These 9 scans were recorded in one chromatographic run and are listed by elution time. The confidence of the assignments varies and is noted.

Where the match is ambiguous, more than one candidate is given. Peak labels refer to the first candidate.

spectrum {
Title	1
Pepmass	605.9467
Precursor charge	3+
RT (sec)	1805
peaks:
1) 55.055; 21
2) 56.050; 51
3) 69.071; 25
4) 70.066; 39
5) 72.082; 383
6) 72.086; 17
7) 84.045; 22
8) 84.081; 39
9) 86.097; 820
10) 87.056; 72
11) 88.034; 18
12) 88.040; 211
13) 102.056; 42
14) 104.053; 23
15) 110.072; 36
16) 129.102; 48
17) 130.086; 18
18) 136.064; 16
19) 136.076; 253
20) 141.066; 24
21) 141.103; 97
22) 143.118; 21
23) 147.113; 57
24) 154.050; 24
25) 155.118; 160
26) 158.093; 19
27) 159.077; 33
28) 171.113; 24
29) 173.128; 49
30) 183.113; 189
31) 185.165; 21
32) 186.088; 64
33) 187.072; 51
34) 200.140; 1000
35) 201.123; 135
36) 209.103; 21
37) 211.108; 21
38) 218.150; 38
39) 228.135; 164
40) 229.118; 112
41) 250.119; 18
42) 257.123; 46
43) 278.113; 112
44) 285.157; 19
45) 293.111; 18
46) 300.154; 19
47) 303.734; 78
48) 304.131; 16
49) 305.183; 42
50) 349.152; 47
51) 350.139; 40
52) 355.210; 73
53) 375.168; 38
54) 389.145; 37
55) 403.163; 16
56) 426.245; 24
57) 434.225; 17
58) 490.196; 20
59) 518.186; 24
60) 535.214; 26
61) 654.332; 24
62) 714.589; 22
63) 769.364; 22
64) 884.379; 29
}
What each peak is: y1 at 147.113, y2 at 218.150, y3 at 355.210, y4 at 426.245, y6 at 654.332, y7 at 769.364, y8 at 884.379, b2 at 228.135, b3 at 285.157, y1-H2O at 129.102, y1-NH3 at 130.086, y2-NH3 at 201.123, b2-NH3 at 211.108, a1 at 87.056, a2 at 200.140, int. IG-CO at 143.118, int. NA-CO at 158.093, int. GE-CO at 159.077, int. IG at 171.113, int. NA at 186.088, int. GE at 187.072, int. AH at 209.103, int. YN-CO at 250.119, int. NAA at 257.123, int. YN at 278.113, int. EY at 293.111, int. IGE at 300.154, int. YNA at 349.152, V immonium at 72.082, E-H2O immonium at 84.045, K-NH3 immonium at 84.081, L/I immonium at 86.097, D immonium at 88.040, E immonium at 102.056, H immonium at 110.072, Y immonium at 136.076
ID: NIGEYNAAVDDNNAHAK
Probability: 99%
Elemental formula: C75H114N24O29; Precursor error: -0.0 ppm; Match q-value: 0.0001

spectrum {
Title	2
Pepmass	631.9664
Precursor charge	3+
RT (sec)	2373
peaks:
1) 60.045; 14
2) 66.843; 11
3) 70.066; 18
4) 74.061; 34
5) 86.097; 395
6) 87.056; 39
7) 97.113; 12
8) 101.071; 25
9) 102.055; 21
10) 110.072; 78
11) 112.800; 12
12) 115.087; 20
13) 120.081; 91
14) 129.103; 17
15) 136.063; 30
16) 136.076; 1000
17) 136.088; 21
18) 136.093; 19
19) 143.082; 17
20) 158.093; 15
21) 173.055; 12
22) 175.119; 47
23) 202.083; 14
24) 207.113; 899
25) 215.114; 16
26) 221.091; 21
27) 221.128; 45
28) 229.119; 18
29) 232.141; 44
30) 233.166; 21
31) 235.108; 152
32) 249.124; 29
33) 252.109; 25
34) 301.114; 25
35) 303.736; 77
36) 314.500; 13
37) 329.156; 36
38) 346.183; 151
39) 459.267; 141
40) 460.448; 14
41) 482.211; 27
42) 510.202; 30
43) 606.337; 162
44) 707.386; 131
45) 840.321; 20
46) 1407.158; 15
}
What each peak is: y1 at 175.119, y2 at 232.141, y3 at 346.183, y4 at 459.267, y5 at 606.337, y6 at 707.386, b2 at 235.108, y1-NH3 at 158.093, y2-NH3 at 215.114, y3-NH3 at 329.156, a2 at 207.113, int. SN at 202.083, int. YG at 221.091, int. TF-CO at 221.128, int. TF at 249.124, int. NH at 252.109, S immonium at 60.045, T immonium at 74.061, L/I immonium at 86.097, N immonium at 87.056, E immonium at 102.055, H immonium at 110.072, F immonium at 120.081, Y immonium at 136.076
ID: AYGSNNHSNELTFINGR
Probability: 90%
Elemental formula: C80H120N26O28; Precursor error: +0.4 ppm; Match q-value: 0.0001; Species: Fructobacillus tropaeoli

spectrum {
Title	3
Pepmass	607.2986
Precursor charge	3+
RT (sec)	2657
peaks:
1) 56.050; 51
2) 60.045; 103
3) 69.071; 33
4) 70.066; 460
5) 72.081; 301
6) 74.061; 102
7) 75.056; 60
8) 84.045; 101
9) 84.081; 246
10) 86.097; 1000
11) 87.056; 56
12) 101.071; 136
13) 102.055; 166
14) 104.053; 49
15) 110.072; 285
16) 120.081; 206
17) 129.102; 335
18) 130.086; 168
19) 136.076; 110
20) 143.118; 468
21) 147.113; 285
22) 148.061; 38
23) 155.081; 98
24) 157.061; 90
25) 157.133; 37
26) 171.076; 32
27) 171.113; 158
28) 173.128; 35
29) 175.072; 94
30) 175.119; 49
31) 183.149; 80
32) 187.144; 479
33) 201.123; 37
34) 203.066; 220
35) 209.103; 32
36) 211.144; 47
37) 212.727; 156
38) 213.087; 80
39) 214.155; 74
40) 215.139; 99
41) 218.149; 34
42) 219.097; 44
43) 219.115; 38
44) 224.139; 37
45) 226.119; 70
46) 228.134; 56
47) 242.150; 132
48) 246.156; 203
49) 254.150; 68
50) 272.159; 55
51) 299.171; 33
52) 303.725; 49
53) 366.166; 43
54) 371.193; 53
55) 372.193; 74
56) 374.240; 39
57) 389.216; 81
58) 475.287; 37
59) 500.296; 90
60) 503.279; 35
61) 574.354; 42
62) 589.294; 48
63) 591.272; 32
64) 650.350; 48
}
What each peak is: y1 at 147.113, y1^2 at 74.061, y4 at 374.240, y5 at 503.279, y6 at 650.350, b2 at 203.066, y1-H2O at 129.102, y1-NH3 at 130.086, a1 at 60.045, a2 at 175.072, int. GGI at 228.134, P immonium at 70.066, E-H2O immonium at 84.045, K-NH3 immonium at 84.081, L/I immonium at 86.097, E immonium at 102.055, H immonium at 110.072, F immonium at 120.081
ID: SDEPLKESFHFEGGIK
Probability: 90%
Elemental formula: C82H122N20O27; Precursor error: -2.7 ppm; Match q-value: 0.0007; Species: Fructobacillus tropaeoli

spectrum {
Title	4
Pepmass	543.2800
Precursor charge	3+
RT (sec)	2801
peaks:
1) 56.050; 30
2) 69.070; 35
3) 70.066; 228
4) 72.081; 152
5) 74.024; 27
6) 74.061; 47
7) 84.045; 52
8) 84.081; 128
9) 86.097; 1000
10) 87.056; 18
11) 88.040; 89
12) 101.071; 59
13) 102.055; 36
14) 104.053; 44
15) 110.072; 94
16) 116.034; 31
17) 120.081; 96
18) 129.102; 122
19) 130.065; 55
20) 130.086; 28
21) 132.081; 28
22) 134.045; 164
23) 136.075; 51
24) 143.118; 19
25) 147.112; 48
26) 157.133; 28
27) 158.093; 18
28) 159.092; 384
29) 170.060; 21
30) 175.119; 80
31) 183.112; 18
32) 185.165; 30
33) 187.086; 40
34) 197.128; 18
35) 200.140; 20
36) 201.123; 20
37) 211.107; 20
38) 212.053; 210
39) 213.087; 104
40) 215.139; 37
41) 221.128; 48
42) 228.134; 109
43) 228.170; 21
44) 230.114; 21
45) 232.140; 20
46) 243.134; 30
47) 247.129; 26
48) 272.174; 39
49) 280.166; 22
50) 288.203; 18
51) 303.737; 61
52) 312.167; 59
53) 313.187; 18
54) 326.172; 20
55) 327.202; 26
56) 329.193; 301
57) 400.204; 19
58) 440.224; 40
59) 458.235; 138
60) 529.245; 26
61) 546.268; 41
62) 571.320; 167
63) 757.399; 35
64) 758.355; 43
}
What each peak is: y1 at 175.119, y2 at 232.140, y3 at 329.193, y4 at 458.235, y5 at 571.320, y6 at 757.399, b5 at 546.268, b7 at 758.355, y1-NH3 at 158.093, y3-NH3 at 312.167, y4-H2O at 440.224, b4-H2O at 400.204, b5-NH3 at 529.245, int. PD at 213.087, int. IE-CO at 215.139, int. TQ at 230.114, int. IE at 243.134, int. PDI at 326.172, P immonium at 70.066, T immonium at 74.061, E-H2O immonium at 84.045, K-NH3 immonium at 84.081, L/I immonium at 86.097, D immonium at 88.040, Q immonium at 101.071, E immonium at 102.055, M immonium at 104.053, W immonium at 159.092
ID: KGMTQPDIWIEPGR
Probability: 99%
Elemental formula: C72H114N20O21S; Precursor error: -0.4 ppm; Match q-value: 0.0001; Species: Fructobacillus tropaeoli

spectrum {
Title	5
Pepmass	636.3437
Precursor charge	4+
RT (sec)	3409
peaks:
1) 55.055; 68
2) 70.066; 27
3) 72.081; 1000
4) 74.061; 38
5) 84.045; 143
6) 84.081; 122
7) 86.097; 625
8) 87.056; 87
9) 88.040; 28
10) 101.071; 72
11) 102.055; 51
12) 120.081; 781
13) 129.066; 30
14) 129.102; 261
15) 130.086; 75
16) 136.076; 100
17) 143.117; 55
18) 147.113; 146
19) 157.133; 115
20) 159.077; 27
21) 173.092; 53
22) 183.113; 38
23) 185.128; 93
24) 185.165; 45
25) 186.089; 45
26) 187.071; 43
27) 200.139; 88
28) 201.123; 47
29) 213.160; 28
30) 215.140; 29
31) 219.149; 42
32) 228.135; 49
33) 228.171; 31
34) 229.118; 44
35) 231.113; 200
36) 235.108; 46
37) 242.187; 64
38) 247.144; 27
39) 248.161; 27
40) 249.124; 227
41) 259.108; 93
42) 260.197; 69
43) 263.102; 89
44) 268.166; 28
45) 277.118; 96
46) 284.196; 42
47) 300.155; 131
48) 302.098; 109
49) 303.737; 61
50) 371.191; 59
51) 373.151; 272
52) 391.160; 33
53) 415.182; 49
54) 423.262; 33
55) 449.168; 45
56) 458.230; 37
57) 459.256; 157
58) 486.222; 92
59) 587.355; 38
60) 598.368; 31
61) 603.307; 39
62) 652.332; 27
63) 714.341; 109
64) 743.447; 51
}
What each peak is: y1 at 147.113, y1^2 at 74.061, y2 at 248.161, y4 at 459.256, y5 at 587.355, y7 at 743.447, b2 at 228.171, b4 at 458.230, b7 at 714.341, y1-H2O at 129.102, y1-NH3 at 130.086, y3-NH3^2 at 173.092, int. AG at 129.066, int. LA-CO at 157.133, int. DA-CO at 159.077, int. LA at 185.128, int. IV-CO at 185.165, int. GQ at 186.089, int. DA at 187.071, int. QV-CO at 200.139, int. DL-CO at 201.123, int. IV at 213.160, int. VF-CO at 219.149, int. QV at 228.135, int. DL at 229.118, int. FD-CO at 235.108, int. VF at 247.144, int. FD at 263.102, int. AIV at 284.196, int. ADL at 300.155, int. DDA at 302.098, int. ADLA at 371.191, int. DADL at 415.182, int. FDAD at 449.168, P immonium at 70.066, V immonium at 72.081, Q-NH3 immonium at 84.045, K-NH3 immonium at 84.081, L/I immonium at 86.097, N immonium at 87.056, D immonium at 88.040, Q immonium at 101.071, F immonium at 120.081
ID: VKDDAGQVFDADLAIVAAGVKPNTK
Probability: 90%
Elemental formula: C112H184N30O37; Precursor error: +0.7 ppm; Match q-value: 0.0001; Species: Fructobacillus tropaeoli

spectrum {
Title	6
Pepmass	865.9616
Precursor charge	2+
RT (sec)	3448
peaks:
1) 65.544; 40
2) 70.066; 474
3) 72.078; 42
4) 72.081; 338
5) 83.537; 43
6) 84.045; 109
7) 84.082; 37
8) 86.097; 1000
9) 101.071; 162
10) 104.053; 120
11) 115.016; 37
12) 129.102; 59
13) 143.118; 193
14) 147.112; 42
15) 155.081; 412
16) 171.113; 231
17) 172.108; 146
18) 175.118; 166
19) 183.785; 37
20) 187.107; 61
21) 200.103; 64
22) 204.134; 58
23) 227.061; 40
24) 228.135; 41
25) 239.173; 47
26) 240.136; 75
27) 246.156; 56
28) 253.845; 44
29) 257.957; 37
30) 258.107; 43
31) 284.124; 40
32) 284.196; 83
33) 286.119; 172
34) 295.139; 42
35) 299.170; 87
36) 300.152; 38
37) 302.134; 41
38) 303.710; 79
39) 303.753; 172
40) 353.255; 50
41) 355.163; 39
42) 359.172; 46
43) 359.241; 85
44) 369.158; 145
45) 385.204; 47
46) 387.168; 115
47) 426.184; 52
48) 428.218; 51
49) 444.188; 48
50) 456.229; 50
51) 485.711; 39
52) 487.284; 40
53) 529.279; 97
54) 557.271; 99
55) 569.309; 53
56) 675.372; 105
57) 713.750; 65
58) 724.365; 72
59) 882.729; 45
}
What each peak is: y1 at 175.118, y2 at 246.156, y3 at 359.241, y6 at 675.372, y14^2 at 724.365, b2 at 171.113, b3 at 284.196, b6 at 569.309, a2 at 143.118, int. PG at 155.081, int. PGM at 286.119, int. PGMT at 387.168, int. PGMTG at 444.188, int. PGMTGL at 557.271, P immonium at 70.066, E-H2O immonium at 84.045, L/I immonium at 86.097, Q immonium at 101.071, M immonium at 104.053
ID: LGLPGMTGLSESTQLAR
Probability: 90%
Elemental formula: C73H127N21O25S; Precursor error: +3.1 ppm; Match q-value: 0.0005; Species: Fructobacillus tropaeoli

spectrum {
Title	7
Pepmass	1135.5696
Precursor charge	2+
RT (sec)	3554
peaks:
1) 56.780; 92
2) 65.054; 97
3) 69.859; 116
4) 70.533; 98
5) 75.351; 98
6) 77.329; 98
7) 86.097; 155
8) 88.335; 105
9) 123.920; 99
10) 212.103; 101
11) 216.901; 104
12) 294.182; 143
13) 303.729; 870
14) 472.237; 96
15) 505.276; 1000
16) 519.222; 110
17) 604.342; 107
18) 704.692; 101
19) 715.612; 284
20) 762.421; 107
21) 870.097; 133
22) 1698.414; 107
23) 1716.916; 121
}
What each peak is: y2 at 294.182, y4 at 505.276, y5 at 604.342, b6-H2O at 519.222, L/I immonium at 86.097
ID: AFSSGSSSLTGVEAISNAVPNFK
Probability: 60%
Runners-up: anything else [40%]

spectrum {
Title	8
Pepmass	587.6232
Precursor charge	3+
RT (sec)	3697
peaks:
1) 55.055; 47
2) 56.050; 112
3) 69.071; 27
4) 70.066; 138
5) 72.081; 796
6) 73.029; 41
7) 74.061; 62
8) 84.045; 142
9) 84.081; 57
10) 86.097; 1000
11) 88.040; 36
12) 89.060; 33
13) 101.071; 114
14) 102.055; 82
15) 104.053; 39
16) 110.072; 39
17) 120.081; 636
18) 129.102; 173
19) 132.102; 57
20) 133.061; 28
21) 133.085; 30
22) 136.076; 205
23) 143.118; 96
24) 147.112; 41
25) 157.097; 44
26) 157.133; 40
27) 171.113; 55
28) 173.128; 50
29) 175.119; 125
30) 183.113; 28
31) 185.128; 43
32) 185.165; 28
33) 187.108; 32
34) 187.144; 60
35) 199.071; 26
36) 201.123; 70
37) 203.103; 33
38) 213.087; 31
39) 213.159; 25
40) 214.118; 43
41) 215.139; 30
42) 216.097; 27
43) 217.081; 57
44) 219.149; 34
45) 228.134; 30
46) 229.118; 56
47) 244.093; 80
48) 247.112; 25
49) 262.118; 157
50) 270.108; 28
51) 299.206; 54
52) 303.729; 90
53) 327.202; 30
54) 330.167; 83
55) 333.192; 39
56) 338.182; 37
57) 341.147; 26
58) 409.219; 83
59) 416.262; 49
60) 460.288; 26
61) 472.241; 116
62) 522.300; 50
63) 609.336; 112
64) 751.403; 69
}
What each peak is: y1 at 175.119, y2 at 338.182, y3 at 409.219, y4 at 522.300, y5 at 609.336, b3 at 262.118, int. LA-CO at 157.133, int. VT-CO at 173.128, int. VT-H2O at 183.113, int. LA at 185.128, int. LV-CO at 185.165, int. TD-H2O at 199.071, int. VT at 201.123, int. LV at 213.159, int. TD at 217.081, int. DL at 229.118, int. VM(+15.99) at 247.112, int. TDL at 330.167, V immonium at 72.081, T immonium at 74.061, E-H2O immonium at 84.045, L/I immonium at 86.097, D immonium at 88.040, E immonium at 102.055, M immonium at 104.053, F immonium at 120.081, Y immonium at 136.076
ID: GGFVTDLVM(+15.99)SESLAYR
Probability: 90%
Elemental formula: C77H121N19O26S; Precursor error: +1.5 ppm; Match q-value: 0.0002

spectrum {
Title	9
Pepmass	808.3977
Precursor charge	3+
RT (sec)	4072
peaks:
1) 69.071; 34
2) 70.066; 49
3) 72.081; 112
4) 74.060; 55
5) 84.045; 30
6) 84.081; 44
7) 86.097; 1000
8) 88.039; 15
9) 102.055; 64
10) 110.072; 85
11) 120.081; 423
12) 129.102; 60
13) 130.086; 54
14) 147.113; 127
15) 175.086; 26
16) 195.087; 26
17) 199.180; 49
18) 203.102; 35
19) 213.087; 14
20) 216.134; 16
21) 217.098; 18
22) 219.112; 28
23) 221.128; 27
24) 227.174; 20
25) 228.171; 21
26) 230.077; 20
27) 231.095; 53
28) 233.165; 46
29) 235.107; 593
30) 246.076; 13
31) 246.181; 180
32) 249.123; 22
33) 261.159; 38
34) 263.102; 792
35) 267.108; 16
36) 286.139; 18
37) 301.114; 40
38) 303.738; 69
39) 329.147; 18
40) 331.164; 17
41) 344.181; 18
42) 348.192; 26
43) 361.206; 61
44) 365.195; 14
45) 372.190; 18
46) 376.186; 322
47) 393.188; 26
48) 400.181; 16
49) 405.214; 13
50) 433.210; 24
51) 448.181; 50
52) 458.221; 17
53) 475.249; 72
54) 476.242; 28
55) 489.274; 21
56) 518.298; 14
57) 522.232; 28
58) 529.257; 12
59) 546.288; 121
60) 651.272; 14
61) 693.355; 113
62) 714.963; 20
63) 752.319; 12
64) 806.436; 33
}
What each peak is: y1 at 147.113, y1^2 at 74.060, y2 at 246.181, y3 at 361.206, y4 at 475.249, y6 at 693.355, y7 at 806.436, b2 at 263.102, b3 at 376.186, b4 at 489.274, b5 at 546.288, y1-H2O at 129.102, y1-NH3 at 130.086, y2-H2O at 228.171, y3-NH3 at 344.181, y4-NH3 at 458.221, y5-NH3 at 529.257, a1 at 88.039, a2 at 235.107, a3 at 348.192, a5 at 518.298, int. IL-CO at 199.180, int. FA at 219.112, int. TF-CO at 221.128, int. IL at 227.174, int. ND at 230.077, int. FI-CO at 233.165, int. TF at 249.123, int. FI at 261.159, int. HE at 267.108, int. AND at 301.114, int. NDV at 329.147, int. GPTH at 393.188, int. ANDV at 400.181, int. FAND at 448.181, P immonium at 70.066, V immonium at 72.081, E-H2O immonium at 84.045, K-NH3 immonium at 84.081, L/I immonium at 86.097, E immonium at 102.055, H immonium at 110.072, F immonium at 120.081
ID: DFILGPTHEETFTELFANDVK
Probability: 99%
Elemental formula: C111H163N25O36; Precursor error: +0.8 ppm; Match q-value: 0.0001; Species: Fructobacillus tropaeoli

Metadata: Sample: Fructobacillus tropaeoli. The study examines how the lactic acid bacterium Fructobacillus tropaeoli CRL 2034 makes selenoproteins. Cells were grown with 0 or 5 ppm selenium, and their cell-free extracts were separated by size-exclusion chromatography with selenium detection by ICP-MS. The main selenium peak was then digested and analysed by shotgun proteomics. Recorded for this sample: strain: CRL 2034; material: cell-free extract; medium: MRSf; time: 24 h growth; extract: size-exclusion chromatography selenium peak fraction, trypsin digest. The protease here was trypsin. Fragmentation was carried out by HCD, with Q Exactive HF as the instrument.